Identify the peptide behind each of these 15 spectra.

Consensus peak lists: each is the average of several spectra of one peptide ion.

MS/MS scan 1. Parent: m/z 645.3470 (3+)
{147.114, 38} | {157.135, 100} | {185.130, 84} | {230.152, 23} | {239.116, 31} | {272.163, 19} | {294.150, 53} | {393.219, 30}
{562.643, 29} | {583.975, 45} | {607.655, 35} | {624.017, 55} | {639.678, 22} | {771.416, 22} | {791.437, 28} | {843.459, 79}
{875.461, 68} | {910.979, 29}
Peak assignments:
147.11 → y1
157.14 → a2
185.13 → b2
230.15 → y2-64
272.16 → b3
294.15 → y2
393.22 → y3
583.98 → y16^3+
607.66 → y17^3+
624.02 → p-64^3+
639.68 → p-17^3+
771.42 → b15^2+
791.44 → y7
843.46 → y16-64^2+
875.46 → y16^2+
910.98 → y17^2+
Putative IDs:
1) LASAQKETGEKDALVVM(ox)K: 90%
Modified residues: oxidation on M17
Monoisotopic mass: 1933.0190 Da
Explained intensity: 92%
Backbone bonds with an ion: 7 of 17

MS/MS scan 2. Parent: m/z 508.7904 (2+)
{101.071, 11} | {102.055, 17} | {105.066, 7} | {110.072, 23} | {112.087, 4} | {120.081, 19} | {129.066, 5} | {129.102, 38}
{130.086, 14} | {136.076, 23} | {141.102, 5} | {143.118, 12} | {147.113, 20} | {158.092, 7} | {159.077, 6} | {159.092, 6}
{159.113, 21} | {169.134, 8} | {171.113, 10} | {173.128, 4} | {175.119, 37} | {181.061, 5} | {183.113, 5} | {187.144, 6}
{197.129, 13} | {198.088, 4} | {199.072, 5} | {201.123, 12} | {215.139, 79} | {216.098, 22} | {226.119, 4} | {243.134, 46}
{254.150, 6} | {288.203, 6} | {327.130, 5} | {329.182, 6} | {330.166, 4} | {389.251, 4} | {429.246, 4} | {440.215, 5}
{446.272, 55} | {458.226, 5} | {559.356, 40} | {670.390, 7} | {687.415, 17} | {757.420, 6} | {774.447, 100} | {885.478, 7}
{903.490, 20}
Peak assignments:
101.07 → Imm-Q
102.06 → Imm-E
112.09 → Imm-R-17
143.12 → IG-28 internal
158.09 → y1-17
159.08 → GT internal
171.11 → IG internal
175.12 → y1
198.09 → SQ-18 internal
215.14 → a2
216.10 → SQ internal
243.13 → b2
288.20 → y2
329.18 → SQI internal
330.17 → b3
389.25 → y3
429.25 → y4-17
440.22 → b4-18
446.27 → y4
458.23 → b4
559.36 → y5
670.39 → y6-17
687.42 → y6
757.42 → y7-17
774.45 → y7
885.48 → y8-18
903.49 → y8
Putative IDs:
1) LESQIGTLR: 99%
Modified residues: none
Monoisotopic mass: 1015.5662 Da
Explained intensity: 68%
Backbone bonds with an ion: 8 of 8

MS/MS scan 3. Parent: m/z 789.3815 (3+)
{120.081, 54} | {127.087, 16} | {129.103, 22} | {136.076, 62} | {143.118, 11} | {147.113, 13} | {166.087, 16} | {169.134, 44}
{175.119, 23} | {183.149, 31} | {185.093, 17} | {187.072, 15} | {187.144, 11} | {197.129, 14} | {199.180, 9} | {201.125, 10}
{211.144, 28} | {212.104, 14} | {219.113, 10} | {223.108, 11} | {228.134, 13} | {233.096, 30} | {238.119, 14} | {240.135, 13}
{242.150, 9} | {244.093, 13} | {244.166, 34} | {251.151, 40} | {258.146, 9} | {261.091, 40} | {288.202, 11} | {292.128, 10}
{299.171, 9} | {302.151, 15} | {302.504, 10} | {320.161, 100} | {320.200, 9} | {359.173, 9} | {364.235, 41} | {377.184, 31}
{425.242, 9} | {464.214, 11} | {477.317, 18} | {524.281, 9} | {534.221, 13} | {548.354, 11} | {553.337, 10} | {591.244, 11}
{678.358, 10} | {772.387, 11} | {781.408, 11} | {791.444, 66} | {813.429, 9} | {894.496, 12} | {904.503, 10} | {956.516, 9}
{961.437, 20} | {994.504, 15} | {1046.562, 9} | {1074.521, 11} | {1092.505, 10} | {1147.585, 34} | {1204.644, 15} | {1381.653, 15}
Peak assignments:
120.08 → Imm-F
136.08 → Imm-Y
166.09 → y1
212.10 → GPG internal
223.11 → y2
240.14 → GIS-18 internal
251.15 → b2
258.15 → GIS internal
299.17 → IAN internal
302.15 → y3-18
320.16 → y3
359.17 → y4-18
364.24 → b3
377.18 → y4
464.21 → y5
477.32 → b4
534.22 → PGTYD internal
548.35 → b5
591.24 → PGTYDG internal
791.44 → b7
1046.56 → b10
1092.51 → b22-17^2+
1381.65 → b13
Putative IDs:
1) LHLIANEPGTYDGISASYSGPGF: 99%
Modified residues: none
Monoisotopic mass: 2365.1226 Da
Explained intensity: 47%
Backbone bonds with an ion: 12 of 22

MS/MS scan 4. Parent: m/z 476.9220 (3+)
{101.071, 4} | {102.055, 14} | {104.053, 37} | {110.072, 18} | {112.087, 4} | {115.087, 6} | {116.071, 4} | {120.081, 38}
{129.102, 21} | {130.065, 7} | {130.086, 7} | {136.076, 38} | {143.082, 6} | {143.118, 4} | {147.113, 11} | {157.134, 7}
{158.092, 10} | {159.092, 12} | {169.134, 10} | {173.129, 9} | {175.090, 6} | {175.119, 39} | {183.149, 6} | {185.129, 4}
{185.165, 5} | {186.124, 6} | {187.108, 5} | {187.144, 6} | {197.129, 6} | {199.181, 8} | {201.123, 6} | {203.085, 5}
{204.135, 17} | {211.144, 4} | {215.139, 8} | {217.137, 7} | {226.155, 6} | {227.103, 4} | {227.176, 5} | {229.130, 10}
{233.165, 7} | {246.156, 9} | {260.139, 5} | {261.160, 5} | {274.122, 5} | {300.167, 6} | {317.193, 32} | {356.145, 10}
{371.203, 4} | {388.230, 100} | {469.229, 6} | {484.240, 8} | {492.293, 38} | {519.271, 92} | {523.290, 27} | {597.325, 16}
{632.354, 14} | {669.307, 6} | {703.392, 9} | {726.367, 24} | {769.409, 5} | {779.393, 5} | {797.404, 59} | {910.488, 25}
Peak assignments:
102.06 → Imm-E
104.05 → Imm-M
112.09 → Imm-R-17
115.09 → AA-28 internal
143.08 → AA internal
157.13 → AL-28 internal
158.09 → y1-17
175.09 → MA-28 internal
175.12 → y1
185.13 → AL internal
203.09 → MA internal
226.16 → b2
227.10 → PE internal
229.13 → y2-17
246.16 → y2
260.14 → y5^2+
274.12 → MAA internal
300.17 → y3-17
317.19 → y3
356.15 → PEE internal
371.20 → y4-17
388.23 → y4
469.23 → PEEI internal
484.24 → b4
519.27 → y5
597.33 → b5
632.35 → y6
669.31 → PEEIEA internal
703.39 → y7
726.37 → b6
769.41 → a7
779.39 → b7-18
797.40 → b7
910.49 → b8
Putative IDs:
1) KPEEIEALMAAAR: 99%
Modified residues: none
Monoisotopic mass: 1427.7442 Da
Explained intensity: 63%
Backbone bonds with an ion: 10 of 12

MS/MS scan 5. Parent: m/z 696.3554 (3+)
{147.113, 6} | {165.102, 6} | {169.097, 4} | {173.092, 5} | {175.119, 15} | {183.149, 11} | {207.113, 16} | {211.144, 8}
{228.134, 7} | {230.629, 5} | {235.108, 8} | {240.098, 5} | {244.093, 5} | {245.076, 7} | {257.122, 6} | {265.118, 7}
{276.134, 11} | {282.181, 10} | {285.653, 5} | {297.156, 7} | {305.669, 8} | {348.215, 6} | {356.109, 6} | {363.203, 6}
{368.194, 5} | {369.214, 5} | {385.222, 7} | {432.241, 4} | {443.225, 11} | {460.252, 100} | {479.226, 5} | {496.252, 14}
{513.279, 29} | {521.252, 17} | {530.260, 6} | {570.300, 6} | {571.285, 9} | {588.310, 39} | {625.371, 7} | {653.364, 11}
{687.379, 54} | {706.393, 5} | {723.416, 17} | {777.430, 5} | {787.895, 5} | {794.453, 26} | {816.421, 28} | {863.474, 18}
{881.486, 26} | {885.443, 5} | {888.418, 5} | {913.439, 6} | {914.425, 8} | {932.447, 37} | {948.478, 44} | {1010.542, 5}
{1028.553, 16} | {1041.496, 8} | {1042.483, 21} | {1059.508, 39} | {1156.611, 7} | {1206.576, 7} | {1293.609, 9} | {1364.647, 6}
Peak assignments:
175.12 → y1
183.15 → PL-28 internal
207.11 → SF-28 internal
211.14 → PL internal
228.13 → VQ internal
230.63 → y4^2+
235.11 → SF internal
244.09 → QN(deam) internal
245.08 → N(deam)E internal
257.12 → QQ internal
276.13 → FQ internal
282.18 → PLA internal
285.65 → y5-18^2+
297.16 → b5-17^2+
305.67 → b5^2+
363.20 → y3
368.19 → b3-17
369.21 → PLAS internal
385.22 → b3
432.24 → b8-18^2+
443.23 → y4-17
460.25 → y4
496.25 → b4-17
513.28 → b4
521.25 → y9-18^2+
530.26 → y9^2+
570.30 → y5-18
571.29 → y5-17
588.31 → y5
687.38 → y6
706.39 → b6-17
723.42 → b6
777.43 → b7-17
787.90 → y14^2+
794.45 → b7
816.42 → y7
863.47 → b8-18
881.49 → b8
913.44 → y8-18
914.43 → y8-17
1010.54 → b9-18
1028.55 → b9
1041.50 → y9-18
1042.48 → y9-17
1059.51 → y9
1156.61 → b10
1206.58 → y10
1293.61 → y11
1364.65 → y12
Putative IDs:
1) KQQQPLASFQN(deam)EVQPSTR: 99%
Modified residues: deamidation on N11
Monoisotopic mass: 2086.0443 Da
Explained intensity: 82%
Backbone bonds with an ion: 14 of 17

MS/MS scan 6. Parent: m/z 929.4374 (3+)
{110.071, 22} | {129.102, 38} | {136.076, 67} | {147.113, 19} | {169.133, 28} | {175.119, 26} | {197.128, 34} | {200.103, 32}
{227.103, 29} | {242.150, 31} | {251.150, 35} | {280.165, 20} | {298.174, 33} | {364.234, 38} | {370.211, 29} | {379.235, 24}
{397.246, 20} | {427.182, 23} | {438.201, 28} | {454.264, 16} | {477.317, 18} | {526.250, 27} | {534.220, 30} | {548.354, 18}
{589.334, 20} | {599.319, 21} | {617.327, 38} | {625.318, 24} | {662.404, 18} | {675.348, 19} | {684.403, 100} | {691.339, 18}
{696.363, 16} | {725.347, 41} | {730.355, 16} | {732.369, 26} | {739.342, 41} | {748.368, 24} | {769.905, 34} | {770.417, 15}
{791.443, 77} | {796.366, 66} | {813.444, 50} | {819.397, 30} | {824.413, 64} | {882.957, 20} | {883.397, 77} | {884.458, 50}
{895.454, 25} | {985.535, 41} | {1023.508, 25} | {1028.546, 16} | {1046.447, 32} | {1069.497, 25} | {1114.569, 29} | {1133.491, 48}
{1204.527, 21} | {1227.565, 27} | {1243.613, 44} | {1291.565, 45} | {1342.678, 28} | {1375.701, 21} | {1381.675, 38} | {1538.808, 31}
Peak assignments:
110.07 → Imm-H
129.10 → y1-18
136.08 → Imm-Y
147.11 → y1
251.15 → b2
364.23 → b3
438.20 → y4
477.32 → b4
534.22 → PGTYD internal
548.35 → b5
675.35 → y7-64
732.37 → y8-64
739.34 → y7
748.37 → b14^2+
796.37 → y8
819.40 → y9-64
883.40 → y9
1069.50 → y11-64
1133.49 → y11
1204.53 → y12
1227.57 → y13-64
1291.57 → y13
Putative IDs:
1) LHLIAN(deam)EPGTYDGISASYSGPGFSGM(ox)K: 99%
Modified residues: deamidation on N6 and oxidation on M26
Monoisotopic mass: 2785.2905 Da
Explained intensity: 37%
Backbone bonds with an ion: 12 of 26

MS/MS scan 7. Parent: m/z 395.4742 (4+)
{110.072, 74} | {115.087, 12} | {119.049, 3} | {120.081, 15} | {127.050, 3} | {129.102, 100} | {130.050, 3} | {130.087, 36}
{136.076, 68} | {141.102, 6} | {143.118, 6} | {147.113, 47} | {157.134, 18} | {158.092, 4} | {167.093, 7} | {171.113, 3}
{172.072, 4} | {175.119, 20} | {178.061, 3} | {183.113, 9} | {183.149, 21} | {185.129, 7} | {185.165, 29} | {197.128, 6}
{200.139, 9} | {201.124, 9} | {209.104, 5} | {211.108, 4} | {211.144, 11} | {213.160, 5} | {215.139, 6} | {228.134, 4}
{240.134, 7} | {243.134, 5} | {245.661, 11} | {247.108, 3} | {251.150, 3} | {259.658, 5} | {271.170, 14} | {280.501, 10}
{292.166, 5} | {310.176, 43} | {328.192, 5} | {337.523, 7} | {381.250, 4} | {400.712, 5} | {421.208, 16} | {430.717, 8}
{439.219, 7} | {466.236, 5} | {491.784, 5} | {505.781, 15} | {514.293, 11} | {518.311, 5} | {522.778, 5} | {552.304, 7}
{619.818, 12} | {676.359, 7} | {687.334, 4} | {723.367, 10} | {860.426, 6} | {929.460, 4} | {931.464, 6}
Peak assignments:
110.07 → Imm-H
129.10 → y1-18
130.09 → y1-17
136.08 → Imm-Y
143.12 → IG-28 internal
147.11 → y1
157.13 → LA-28 internal
171.11 → IG internal
172.07 → GN internal
185.13 → LA internal
185.17 → VI-28 internal
200.14 → NL-28 internal
209.10 → AH internal
211.11 → y3-18^2+
211.14 → b2-17
213.16 → VI internal
215.14 → LE-28 internal
228.13 → NL internal
243.13 → LE internal
251.15 → HL internal
259.66 → b5-17^2+
292.17 → y2-18
310.18 → y2
381.25 → b4-17
421.21 → y3-18
430.72 → y7^2+
439.22 → y3
466.24 → y8^2+
505.78 → b10-17^2+
514.29 → b10^2+
518.31 → b5-17
522.78 → y9^2+
552.30 → y4
619.82 → y11^2+
676.36 → y12^2+
723.37 → y6
860.43 → y7
931.46 → y8
Putative IDs:
1) KVIGHLAHGNLEYK: 99%
Modified residues: none
Monoisotopic mass: 1577.8678 Da
Explained intensity: 76%
Backbone bonds with an ion: 10 of 13

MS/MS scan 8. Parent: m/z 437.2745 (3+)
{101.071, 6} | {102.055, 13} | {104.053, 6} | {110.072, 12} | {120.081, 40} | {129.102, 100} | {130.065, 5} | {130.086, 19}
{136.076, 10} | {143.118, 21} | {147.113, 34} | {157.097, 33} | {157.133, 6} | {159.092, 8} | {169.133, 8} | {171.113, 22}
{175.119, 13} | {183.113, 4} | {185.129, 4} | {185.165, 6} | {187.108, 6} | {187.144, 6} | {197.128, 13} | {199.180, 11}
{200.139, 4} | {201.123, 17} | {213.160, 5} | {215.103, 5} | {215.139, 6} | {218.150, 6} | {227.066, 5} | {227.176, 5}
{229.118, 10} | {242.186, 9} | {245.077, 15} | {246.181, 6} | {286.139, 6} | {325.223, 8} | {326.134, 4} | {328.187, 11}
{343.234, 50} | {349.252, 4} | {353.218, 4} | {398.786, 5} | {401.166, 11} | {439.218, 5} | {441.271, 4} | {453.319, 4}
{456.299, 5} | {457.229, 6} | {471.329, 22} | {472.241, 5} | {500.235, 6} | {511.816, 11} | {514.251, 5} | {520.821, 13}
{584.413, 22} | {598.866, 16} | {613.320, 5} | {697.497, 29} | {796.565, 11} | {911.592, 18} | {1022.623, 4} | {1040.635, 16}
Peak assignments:
102.06 → Imm-E
129.10 → y1-18
130.09 → y1-17
143.12 → a2
147.11 → y1
157.10 → GV internal
169.13 → PV-28 internal
171.11 → b2
185.17 → VL-28 internal
187.11 → DV-28 internal
197.13 → PV internal
199.18 → LL-28 internal
201.12 → VE-28 internal
213.16 → VL internal
215.10 → DV internal
227.07 → ED-18 internal
227.18 → LL internal
229.12 → VE internal
242.19 → a3
245.08 → ED internal
246.18 → y2
286.14 → GVE internal
325.22 → y3-18
328.19 → DVL internal
343.23 → y3
349.25 → y6^2+
398.79 → y7^2+
401.17 → GVED internal
441.27 → DVLL internal
453.32 → y4-18
456.30 → y8^2+
457.23 → EDVL internal
471.33 → y4
511.82 → y9-18^2+
514.25 → b5
520.82 → y9^2+
584.41 → y5
598.87 → y11^2+
613.32 → b6
697.50 → y6
796.57 → y7
911.59 → y8
1022.62 → y9-18
1040.64 → y9
Putative IDs:
1) LGVEDVLLKPVK: 99%
Modified residues: none
Monoisotopic mass: 1308.8017 Da
Explained intensity: 80%
Backbone bonds with an ion: 11 of 11

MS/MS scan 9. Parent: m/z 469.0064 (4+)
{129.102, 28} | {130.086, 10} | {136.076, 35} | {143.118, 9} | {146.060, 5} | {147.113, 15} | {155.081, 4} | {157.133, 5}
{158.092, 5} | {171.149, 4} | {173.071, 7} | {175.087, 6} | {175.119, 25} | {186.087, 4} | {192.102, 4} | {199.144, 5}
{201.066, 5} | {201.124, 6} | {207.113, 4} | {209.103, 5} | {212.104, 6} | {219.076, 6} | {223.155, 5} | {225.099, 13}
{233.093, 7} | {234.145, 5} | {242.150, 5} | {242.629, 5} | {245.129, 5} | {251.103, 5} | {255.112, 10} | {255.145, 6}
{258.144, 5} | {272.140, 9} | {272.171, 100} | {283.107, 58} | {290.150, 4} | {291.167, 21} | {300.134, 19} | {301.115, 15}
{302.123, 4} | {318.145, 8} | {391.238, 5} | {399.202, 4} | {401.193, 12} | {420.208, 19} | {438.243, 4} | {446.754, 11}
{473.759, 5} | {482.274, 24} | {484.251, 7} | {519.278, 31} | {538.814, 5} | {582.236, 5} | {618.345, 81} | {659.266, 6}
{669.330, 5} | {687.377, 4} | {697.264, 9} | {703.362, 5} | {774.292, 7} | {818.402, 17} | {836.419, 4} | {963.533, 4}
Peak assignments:
158.09 → y1-17
175.12 → y1
242.63 → y4^2+
255.15 → y2-17
272.17 → y2
399.20 → y7^2+
438.24 → b9-17^2+
446.75 → b9^2+
473.76 → b10-17^2+
482.27 → b10^2+
484.25 → y4
538.81 → b11^2+
669.33 → y6
963.53 → b10
Putative IDs:
1) KIVAHGSAQALQANPDPR: 90%
Modified residues: none
Monoisotopic mass: 1871.9966 Da
Explained intensity: 27%
Backbone bonds with an ion: 7 of 17

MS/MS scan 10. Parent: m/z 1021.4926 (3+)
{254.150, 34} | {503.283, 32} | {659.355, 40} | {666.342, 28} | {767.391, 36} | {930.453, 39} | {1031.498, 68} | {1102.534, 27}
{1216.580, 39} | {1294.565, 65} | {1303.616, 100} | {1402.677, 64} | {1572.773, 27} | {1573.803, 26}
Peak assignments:
254.15 → PVG internal
503.28 → y5
659.36 → b6
666.34 → y6
767.39 → y7
930.45 → y8
1031.50 → y9
1102.53 → y10
1216.58 → y11
1294.57 → b11
1303.62 → y12
1402.68 → y13
1572.77 → y15
Putative IDs:
1) KTGC(cam)LVC(cam)LDSC(cam)PVGIVSNATYTYGAVEK: 90%
Modified residues: carbamidomethylation on C4, carbamidomethylation on C7 and carbamidomethylation on C11
Monoisotopic mass: 3061.4559 Da
Explained intensity: 96%
Backbone bonds with an ion: 12 of 27

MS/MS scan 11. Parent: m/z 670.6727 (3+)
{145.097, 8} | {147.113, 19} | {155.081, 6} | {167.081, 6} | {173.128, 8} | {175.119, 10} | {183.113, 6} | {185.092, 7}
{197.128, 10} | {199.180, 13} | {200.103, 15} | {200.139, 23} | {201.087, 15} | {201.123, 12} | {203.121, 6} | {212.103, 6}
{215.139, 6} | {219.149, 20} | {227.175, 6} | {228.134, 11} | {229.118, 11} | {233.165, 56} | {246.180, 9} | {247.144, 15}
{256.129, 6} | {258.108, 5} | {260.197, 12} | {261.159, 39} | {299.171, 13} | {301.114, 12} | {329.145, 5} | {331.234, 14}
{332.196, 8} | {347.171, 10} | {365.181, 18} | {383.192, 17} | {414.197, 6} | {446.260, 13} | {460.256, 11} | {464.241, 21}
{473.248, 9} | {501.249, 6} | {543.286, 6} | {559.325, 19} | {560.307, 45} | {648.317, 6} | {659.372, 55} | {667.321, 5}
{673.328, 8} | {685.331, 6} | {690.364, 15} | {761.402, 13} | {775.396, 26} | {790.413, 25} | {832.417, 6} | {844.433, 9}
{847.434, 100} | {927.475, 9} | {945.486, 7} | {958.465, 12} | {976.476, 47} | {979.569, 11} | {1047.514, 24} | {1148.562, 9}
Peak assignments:
147.11 → y1
200.10 → AQ internal
200.14 → QV-28 internal
201.09 → AE internal
228.13 → QV internal
233.17 → a2
258.11 → AEG internal
260.20 → y2
261.16 → b2
299.17 → AQV internal
301.11 → NDA internal
329.15 → VND internal
331.23 → y3
332.20 → b3
347.17 → FAQ internal
414.20 → NDAL internal
446.26 → y4
460.26 → b4
559.33 → b5
560.31 → y5
659.37 → y6
690.36 → b6
761.40 → b7
790.41 → y7
844.43 → b8-18
847.43 → y8
945.49 → b9-18
958.47 → y9-18
976.48 → y9
1047.51 → y10
1148.56 → y11
Putative IDs:
1) LFAQVMATTAEGMVNDALK: 99%
Modified residues: none
Monoisotopic mass: 2008.9962 Da
Explained intensity: 67%
Backbone bonds with an ion: 17 of 18

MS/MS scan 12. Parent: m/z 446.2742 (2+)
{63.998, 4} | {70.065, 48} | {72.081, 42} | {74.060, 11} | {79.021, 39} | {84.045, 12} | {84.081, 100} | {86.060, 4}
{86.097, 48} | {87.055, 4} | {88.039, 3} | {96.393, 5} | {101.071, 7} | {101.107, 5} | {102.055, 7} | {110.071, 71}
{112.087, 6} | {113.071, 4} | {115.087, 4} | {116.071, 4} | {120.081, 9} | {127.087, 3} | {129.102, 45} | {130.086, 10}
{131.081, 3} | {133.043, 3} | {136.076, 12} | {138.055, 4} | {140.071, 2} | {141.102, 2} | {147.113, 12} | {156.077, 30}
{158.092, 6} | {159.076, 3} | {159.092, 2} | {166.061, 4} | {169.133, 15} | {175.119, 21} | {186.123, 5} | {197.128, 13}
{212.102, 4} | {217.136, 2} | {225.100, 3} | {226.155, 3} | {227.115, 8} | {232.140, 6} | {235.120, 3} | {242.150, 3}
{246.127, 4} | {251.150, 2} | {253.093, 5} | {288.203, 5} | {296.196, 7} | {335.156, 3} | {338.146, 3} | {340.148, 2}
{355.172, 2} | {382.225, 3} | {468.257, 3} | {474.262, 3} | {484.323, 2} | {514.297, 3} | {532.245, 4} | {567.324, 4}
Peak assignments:
70.07 → Imm-P
72.08 → Imm-V
84.05 → Imm-Q-17
84.08 → Imm-K-17
86.10 → Imm-L/I
101.07 → Imm-Q
101.11 → a1
110.07 → Imm-H
156.08 → y1
226.16 → b2
227.12 → y2
296.20 → PVV internal
338.15 → y3-17
355.17 → y3
382.23 → y7^2+
468.26 → y4
567.32 → y5
Putative IDs:
1) KPVVLQAH: 99%
Modified residues: none
Monoisotopic mass: 890.5338 Da
Explained intensity: 55%
Backbone bonds with an ion: 7 of 7

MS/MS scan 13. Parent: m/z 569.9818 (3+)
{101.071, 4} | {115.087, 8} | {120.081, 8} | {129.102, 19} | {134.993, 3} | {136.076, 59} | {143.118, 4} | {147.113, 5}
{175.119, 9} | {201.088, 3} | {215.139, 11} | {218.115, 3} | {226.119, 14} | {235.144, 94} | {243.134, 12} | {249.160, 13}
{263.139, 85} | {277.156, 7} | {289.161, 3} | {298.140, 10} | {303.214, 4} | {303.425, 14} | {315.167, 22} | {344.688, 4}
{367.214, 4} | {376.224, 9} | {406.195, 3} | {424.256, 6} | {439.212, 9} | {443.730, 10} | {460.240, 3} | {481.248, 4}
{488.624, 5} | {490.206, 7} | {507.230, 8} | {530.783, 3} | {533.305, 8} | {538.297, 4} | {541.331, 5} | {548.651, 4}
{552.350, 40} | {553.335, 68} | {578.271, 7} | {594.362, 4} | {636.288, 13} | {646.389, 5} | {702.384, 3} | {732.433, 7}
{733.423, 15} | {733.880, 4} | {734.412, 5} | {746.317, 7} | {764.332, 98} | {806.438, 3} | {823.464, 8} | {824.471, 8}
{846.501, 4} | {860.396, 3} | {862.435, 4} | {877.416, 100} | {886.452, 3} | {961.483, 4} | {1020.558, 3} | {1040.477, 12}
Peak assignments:
175.12 → y1
303.21 → y2
344.69 → b6^2+
367.21 → y6^2+
533.31 → y4
541.33 → b5
548.65 → p-64^3+
646.39 → y5
733.42 → y6
733.88 → y13^2+
846.50 → y7
862.44 → b8
Putative IDs:
1) KIDAIM(ox)SSLSITEKR: 90%
Modified residues: oxidation on M6
Monoisotopic mass: 1706.9237 Da
Explained intensity: 7%
Backbone bonds with an ion: 9 of 14

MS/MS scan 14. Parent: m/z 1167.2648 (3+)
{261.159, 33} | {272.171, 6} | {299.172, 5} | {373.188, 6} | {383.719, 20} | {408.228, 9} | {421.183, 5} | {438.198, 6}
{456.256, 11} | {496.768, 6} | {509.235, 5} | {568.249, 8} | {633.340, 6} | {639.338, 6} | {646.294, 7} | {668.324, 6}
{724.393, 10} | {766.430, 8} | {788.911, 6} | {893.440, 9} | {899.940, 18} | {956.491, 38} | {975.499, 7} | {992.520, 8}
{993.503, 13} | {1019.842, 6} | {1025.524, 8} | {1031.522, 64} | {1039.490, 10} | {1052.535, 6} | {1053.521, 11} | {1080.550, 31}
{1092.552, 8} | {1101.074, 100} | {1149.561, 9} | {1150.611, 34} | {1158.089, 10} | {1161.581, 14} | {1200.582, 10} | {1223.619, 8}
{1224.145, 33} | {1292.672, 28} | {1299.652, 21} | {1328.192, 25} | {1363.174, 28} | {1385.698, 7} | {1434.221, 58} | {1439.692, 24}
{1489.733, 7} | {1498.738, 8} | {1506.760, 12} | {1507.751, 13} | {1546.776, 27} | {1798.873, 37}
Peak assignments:
261.16 → b2
373.19 → FPQ internal
383.72 → y7^2+
408.23 → b3
421.18 → PDAH internal
438.20 → PQPD internal
456.26 → y4
496.77 → y9^2+
509.24 → PQPDA internal
568.25 → PDAHF internal
633.34 → b5
639.34 → y11^2+
646.29 → PQPDAH internal
724.39 → y13^2+
766.43 → y7
788.91 → y14^2+
975.50 → y9-17
992.52 → y9
1025.52 → a9
1031.52 → y28^3+
1052.54 → y19^2+
1053.52 → b9
1080.55 → y29^3+
1092.55 → y20-17^2+
1101.07 → y20^2+
1150.61 → y21^2+
1161.58 → b21^2+
1200.58 → b10
1224.15 → y22^2+
1292.67 → y23^2+
1299.65 → b11
1328.19 → y24^2+
1385.70 → y25^2+
1434.22 → y26^2+
1489.73 → y27-17^2+
1546.78 → y28^2+
Putative IDs:
1) LFFPQPDAHFVPPTVTEEGIVWPEGPRPPSR: 99%
Modified residues: none
Monoisotopic mass: 3498.7725 Da
Explained intensity: 72%
Backbone bonds with an ion: 17 of 30

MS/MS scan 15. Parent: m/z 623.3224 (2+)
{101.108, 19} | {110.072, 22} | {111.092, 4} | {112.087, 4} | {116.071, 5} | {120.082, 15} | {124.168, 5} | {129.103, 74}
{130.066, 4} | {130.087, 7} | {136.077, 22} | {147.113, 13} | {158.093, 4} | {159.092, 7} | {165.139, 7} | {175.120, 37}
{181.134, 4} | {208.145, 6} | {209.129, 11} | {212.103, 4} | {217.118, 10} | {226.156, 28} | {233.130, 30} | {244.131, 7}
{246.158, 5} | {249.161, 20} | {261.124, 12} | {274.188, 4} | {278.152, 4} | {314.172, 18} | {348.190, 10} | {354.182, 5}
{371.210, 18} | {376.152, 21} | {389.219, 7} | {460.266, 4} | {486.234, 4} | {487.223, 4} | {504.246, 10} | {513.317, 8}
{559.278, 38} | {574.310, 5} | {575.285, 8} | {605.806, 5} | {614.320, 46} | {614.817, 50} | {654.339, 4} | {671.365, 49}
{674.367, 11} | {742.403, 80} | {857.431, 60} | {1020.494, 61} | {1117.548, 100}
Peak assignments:
101.11 → a1
112.09 → Imm-R-17
136.08 → Imm-Y
158.09 → y1-17
159.09 → Imm-W
175.12 → y1
208.15 → b2-18
209.13 → b2-17
212.10 → PN internal
226.16 → b2
233.13 → PY-28 internal
261.12 → PY internal
274.19 → y2
371.21 → b3-18
376.15 → PYD internal
389.22 → b3
460.27 → y3
486.23 → b4-18
487.22 → b4-17
504.25 → b4
559.28 → y9^2+
574.31 → y4
575.29 → b5
614.32 → p-18^2+
614.82 → p-17^2+
671.37 → y5
742.40 → y6
857.43 → y7
1020.49 → y8
1117.55 → y9
Putative IDs:
1) KPYDAPNWVR: 99%
Modified residues: none
Monoisotopic mass: 1244.6302 Da
Explained intensity: 74%
Backbone bonds with an ion: 9 of 9

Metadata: Sample: Escherichia coli. Fragmentation by HCD.